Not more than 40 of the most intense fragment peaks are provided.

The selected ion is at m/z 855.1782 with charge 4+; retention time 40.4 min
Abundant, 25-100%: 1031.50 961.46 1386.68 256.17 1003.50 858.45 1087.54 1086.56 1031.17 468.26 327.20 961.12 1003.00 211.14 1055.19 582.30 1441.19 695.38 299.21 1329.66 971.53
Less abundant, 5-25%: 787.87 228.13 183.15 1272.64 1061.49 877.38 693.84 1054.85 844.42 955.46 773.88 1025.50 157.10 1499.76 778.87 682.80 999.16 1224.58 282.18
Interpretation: VGVAPLPTFSGHSYPGYSTIGGWN[+0.9840]LYINPHSK, very strong
Modified residues: deamidation on N24
Source protein: Putative ABC transporter-binding protein (FEAC_27220, A0A0D8FQH5)
Ions assigned:
- b2, 157.10
- int(PL-CO), 183.15
- int(PL), 211.14
- int(IN), 228.13
- b3, 256.17
- int(APL), 282.18
- a4, 299.21
- b4, 327.20
- y4, 468.26
- y5, 582.30
- y12²⁺, 693.84
- y6, 695.38
- y7, 858.45
- y26³⁺, 961.12
- y26³⁺ 13C, 961.46
- y8, 971.53
- y18²⁺, 1003.00
- y18²⁺ 13C, 1003.50
- y28³⁺, 1031.17
- y28³⁺ 13C, 1031.50
- y29³⁺, 1054.85
- y29³⁺ 13C, 1055.19
- y9, 1086.56
- y10, 1272.64
- y11, 1329.66
- y12, 1386.68
- y26²⁺, 1441.19
- y13, 1499.76

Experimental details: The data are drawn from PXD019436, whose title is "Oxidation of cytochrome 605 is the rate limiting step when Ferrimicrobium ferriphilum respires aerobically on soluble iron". The specimen is from Ferrimicrobium acidiphilum DSM 19497. The sample: strain: DSM 19497; material: cells. Protein digestion was performed with trypsin. Acquisition details: instrument Orbitrap Fusion, fragmentation HCD.